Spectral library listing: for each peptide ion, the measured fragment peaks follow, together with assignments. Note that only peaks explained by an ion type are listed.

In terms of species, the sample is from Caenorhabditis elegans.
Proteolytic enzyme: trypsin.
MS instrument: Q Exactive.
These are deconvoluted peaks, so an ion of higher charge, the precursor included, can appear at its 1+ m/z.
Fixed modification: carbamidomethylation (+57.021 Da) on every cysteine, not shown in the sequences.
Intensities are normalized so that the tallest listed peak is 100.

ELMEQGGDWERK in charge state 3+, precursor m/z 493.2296
958.440 : 100 y8-17
1086.494 : 56 y9-18
215.139 : 49 a2
159.091 : 39 imm. W
424.207 : 35 y7^2+
1104.510 : 33 y9
847.407 : 33 y7
479.230 : 33 y8-18^2+
261.090 : 31 int(ME)
147.113 : 27 y1
309.672 : 19 y4^2+
233.096 : 18 int(ME-28)
303.214 : 11 y2
243.134 : 8 b2
432.259 : 7 y3
356.162 : 6 b3-18
225.123 : 6 b2-18
488.239 : 6 y8^2+
301.162 : 5 y4-17^2+
158.092 : 4 int(QG-28)
975.464 : 4 y8
790.386 : 4 y6
186.088 : 4 int(QG)
How sure: 0.99

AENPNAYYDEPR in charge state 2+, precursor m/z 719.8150
1124.499 : 100 y9
272.171 : 65 y2
842.359 : 51 y6
201.087 : 45 b2
679.304 : 45 y5
173.092 : 28 a2
913.402 : 21 y7
562.750 : 19 y9^2+
212.103 : 17 int(NP)
175.118 : 16 y1
516.242 : 12 y4
How sure: 0.99